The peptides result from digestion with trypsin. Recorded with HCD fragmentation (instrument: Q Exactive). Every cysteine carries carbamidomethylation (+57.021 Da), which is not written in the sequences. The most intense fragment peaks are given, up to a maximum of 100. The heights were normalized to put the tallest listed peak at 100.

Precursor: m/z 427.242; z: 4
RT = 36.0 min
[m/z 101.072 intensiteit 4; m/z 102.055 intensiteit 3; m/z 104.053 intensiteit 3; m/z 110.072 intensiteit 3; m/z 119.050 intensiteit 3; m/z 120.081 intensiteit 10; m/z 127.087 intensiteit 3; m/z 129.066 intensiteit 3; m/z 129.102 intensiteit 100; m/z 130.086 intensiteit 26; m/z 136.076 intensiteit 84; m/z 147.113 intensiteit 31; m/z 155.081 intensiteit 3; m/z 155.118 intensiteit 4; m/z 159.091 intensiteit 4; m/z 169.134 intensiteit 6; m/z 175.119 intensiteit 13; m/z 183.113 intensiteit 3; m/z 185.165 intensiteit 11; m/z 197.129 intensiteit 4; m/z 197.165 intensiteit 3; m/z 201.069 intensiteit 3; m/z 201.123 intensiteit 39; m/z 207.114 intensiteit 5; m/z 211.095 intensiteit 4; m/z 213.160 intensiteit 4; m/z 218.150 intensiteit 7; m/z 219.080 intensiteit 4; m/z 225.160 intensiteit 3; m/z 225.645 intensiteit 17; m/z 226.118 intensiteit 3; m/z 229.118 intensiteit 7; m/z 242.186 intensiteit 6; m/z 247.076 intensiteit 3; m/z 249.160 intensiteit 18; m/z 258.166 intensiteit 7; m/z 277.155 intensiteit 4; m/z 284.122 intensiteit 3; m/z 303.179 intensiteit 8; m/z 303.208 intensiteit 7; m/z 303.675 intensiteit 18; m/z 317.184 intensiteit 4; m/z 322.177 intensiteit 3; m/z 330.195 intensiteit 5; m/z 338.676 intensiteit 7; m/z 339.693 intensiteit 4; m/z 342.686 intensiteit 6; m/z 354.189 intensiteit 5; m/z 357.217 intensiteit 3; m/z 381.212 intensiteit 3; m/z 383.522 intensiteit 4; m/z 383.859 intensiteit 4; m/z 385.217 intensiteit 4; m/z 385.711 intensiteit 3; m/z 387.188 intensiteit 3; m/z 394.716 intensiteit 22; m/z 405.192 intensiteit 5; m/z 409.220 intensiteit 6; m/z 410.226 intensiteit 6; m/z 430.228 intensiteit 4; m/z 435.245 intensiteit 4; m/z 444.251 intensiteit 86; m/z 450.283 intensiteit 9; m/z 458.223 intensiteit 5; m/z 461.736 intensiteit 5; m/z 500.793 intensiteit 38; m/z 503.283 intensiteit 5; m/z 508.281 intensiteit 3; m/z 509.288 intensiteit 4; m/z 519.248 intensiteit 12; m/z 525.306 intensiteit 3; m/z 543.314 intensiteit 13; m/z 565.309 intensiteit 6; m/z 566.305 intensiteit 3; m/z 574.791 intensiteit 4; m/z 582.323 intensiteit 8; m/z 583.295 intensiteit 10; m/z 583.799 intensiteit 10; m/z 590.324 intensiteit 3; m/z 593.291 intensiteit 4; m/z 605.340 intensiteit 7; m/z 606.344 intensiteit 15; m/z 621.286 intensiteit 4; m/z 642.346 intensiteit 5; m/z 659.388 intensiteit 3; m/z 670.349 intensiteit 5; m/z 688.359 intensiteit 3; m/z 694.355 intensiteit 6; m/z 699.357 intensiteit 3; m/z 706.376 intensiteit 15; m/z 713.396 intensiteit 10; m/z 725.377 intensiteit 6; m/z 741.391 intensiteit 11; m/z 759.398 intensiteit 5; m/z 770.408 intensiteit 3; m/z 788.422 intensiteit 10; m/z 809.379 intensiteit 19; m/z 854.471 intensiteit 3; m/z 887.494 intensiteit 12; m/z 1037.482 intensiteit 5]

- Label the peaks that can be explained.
  147.113 (y1); 218.150 (y2); 503.283 (y5); 659.388 (y6); 330.195 (y6^2); 788.422 (y7); 394.716 (y7^2); 887.494 (y8); 444.251 (y8^2); 500.793 (y9^2); 582.323 (y10^2); 242.186 (b2); 543.314 (b5); 706.376 (b6); 129.102 (y1-H2O); 130.086 (y1-NH3); 201.123 (y2-NH3); 770.408 (y7-H2O); 385.711 (y7-H2O^2); 435.245 (y8-H2O^2); 225.160 (b2-NH3); 525.306 (b5-H2O); 185.165 (int(IV-CO)); 213.160 (int(IV)); 229.118 (int(VE)); 249.160 (int(YI-CO)); 277.155 (int(YI)); 385.217 (int(VER)); 430.228 (int(KETA)); 102.055 (immonium E); 136.076 (immonium Y)

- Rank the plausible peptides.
  LKETAYIVERPSTAK
Estimated confidence: confident, 99%

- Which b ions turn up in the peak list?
  b2, b5 and b6.

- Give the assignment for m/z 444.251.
  m/z 444.251 is due to y8^2, that is, the last 8 residues (VERPSTAK), charge 2+.